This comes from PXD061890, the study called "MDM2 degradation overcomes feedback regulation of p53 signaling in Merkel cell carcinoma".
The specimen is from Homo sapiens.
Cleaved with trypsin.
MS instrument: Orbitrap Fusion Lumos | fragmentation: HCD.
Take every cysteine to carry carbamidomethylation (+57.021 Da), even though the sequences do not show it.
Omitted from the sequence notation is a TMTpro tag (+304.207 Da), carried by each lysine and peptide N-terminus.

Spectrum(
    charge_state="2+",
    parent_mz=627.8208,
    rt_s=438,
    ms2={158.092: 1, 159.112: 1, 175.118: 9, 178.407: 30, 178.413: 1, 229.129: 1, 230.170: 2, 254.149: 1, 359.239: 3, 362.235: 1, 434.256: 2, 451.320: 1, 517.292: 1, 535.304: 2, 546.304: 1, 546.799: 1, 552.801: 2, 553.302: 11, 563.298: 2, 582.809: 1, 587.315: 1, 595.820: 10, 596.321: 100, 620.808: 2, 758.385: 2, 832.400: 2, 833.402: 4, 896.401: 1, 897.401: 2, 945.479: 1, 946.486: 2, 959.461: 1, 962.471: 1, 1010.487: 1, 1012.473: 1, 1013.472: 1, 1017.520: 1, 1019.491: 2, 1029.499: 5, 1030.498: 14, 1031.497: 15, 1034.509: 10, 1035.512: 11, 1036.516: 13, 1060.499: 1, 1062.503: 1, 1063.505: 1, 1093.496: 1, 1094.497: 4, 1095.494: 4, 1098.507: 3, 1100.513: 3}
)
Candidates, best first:
  EEM[Oxidation]GELAR, 90%
Mods: oxidation on M3; Chemical formula: C45[13C]7H88N12[15N]2O19S; Theoretical neutral mass: 1253.6246 Da; Backbone bonds with an ion: 4 of 7; Protein: Unconventional myosin-XVIIIa (MYO18A, Q92614); Protein positions: 1885-1892; Order taken from the database: M3-E5, L6-A7
Matched peaks:
158.092 y1-NH3+
175.118 y1+
229.129 y2-NH3+
359.239 y3+
434.256 b1+
535.304 a2+
563.298 b2+
595.820 parent-CH4SO++
832.400 b5-CH4SO+
896.401 b5+
945.479 b6-CH4SO+
1062.503 b7-H2O+
1063.505 b7-H2O+ isotope